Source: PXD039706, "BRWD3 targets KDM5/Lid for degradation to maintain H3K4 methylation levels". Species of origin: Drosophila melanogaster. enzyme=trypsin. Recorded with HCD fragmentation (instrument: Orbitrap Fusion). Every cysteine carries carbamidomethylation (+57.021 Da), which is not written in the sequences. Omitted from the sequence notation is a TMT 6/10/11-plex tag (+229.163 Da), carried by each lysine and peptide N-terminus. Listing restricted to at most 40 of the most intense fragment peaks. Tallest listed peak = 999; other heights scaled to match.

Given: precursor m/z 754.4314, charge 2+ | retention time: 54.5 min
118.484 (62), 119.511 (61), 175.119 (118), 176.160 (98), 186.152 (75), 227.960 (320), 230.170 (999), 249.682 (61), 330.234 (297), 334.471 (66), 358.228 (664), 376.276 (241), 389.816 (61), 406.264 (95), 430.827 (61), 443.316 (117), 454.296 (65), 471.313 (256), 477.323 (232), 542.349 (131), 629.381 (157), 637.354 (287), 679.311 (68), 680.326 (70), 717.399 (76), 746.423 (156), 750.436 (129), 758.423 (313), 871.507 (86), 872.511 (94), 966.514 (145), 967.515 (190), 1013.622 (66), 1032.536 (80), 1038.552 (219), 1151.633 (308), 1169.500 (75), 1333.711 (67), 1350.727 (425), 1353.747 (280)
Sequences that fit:
1. QLASEICTK [very strong, 99%]
PTMs: only the fixed ones | Theoretical neutral mass: 1506.8482 Da | Error: +0.1 ppm | Cleavages seen: 8 of 8 | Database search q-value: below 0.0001 | Protein match: Trehalose 6-phosphate phosphatase (Tpp, C9QPE7) | Protein positions: 186-194 | Protein's organism: Drosophila melanogaster | Order not fixed by the main ion series: none
Fragment ions:
intact tag 230.17
a1 330.23
b1 358.23
y1 376.28
a2 443.32
b2 471.31
y2 477.32
b3 542.35
b4 629.38
y3 637.35
y4 750.44
b5 758.42
b6 871.51
b6+i 872.51
y6 966.51